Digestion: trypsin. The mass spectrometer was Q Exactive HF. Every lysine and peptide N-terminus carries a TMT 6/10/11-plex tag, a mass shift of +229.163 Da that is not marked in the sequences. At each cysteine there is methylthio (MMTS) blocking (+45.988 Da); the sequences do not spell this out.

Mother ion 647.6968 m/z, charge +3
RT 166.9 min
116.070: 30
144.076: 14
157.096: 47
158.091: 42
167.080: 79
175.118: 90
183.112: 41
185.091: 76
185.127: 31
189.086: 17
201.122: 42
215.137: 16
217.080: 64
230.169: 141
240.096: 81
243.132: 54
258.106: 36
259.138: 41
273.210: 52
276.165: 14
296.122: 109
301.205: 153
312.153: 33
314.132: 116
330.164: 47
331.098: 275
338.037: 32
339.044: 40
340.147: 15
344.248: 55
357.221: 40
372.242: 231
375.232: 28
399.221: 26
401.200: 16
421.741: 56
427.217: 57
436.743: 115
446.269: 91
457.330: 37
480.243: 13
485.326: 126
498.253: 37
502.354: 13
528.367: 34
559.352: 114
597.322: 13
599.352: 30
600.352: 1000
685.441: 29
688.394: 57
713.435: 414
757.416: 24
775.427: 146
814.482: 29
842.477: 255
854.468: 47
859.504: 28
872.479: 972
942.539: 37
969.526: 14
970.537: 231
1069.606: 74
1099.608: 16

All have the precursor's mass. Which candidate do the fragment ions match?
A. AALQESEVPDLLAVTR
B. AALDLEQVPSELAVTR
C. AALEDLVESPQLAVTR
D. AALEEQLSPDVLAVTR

It's B: AALDLEQVPSELAVTR.

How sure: 99%
Marked peaks: int. PS-CO at 157.096 | y1-NH3 at 158.091 | int. PS-H2O at 167.080 | y1 at 175.118 | int. VT-H2O at 183.112 | int. PS at 185.091 | int. AL at 185.127 | int. SE-CO at 189.086 | int. VT at 201.122 | int. LE-CO at 215.137 | int. SE at 217.080 | whole tag at 230.169 | int. EQ-H2O at 240.096 | int. LE at 243.132 | int. EQ at 258.106 | y2-NH3 at 259.138 | a1 at 273.210 | y2 at 276.165 | int. PSE-H2O at 296.122 | b1 at 301.205 | int. SEL-H2O at 312.153 | int. PSE at 314.132 | int. SEL at 330.164 | a2 at 344.248 | y3-H2O at 357.221 | b2 at 372.242 | y3 at 375.232 | int. SELA at 401.200 | int. PSEL at 427.217 | y8^2+ at 436.743 | y4 at 446.269 | a3 at 457.330 | b3 at 485.326 | int. PSELA at 498.253 | y5 at 559.352 | int. PSELAV at 597.322 | b4 at 600.352 | a5 at 685.441 | y6 at 688.394 | b5 at 713.435 | y7-H2O at 757.416 | y7 at 775.427 | a6 at 814.482 | b6 at 842.477 | y8-H2O at 854.468 | y8 at 872.479 | a7 at 942.539 | b7 at 970.537 | b8 at 1069.606 | y10 at 1099.608